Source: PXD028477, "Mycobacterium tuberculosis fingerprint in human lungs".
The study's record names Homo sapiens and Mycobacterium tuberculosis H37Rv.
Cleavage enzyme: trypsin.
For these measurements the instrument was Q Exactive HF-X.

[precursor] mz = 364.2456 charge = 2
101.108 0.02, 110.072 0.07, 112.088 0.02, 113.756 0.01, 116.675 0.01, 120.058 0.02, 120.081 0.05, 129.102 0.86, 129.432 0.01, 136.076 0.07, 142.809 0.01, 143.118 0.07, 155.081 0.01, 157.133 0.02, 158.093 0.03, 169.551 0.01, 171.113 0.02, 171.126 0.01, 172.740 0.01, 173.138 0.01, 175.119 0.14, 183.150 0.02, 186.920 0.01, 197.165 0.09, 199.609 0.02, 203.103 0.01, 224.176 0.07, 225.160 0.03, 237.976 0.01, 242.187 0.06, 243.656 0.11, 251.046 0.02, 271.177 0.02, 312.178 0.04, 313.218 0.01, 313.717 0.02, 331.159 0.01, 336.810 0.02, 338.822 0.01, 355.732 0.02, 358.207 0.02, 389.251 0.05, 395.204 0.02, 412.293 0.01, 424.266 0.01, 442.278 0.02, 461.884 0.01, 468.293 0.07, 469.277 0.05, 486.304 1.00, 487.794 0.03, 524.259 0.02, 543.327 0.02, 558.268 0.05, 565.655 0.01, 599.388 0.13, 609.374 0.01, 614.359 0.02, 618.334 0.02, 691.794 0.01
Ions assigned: 389.25 y4, 486.30 y5 +P, 243.66 y5(2+), 599.39 y6 +I, 242.19 b2 +KI, 129.10 y1-H2O, 469.28 y5-NH3, 224.18 b2-H2O, 225.16 b2-NH3, 101.11 a1, 355.73 parent-NH3(2+), 155.08 int. PG
Sequence: KIPGGKK, very likely
Mods: none; Calculated mass: 726.4752 Da; Mass error: +2.0 ppm; Matched intensity: 65%; Cleavages seen: 3 of 6; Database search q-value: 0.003; Species: Homo sapiens; Observed mass: 726.477 Da; Stretches of unproven order: G4-K7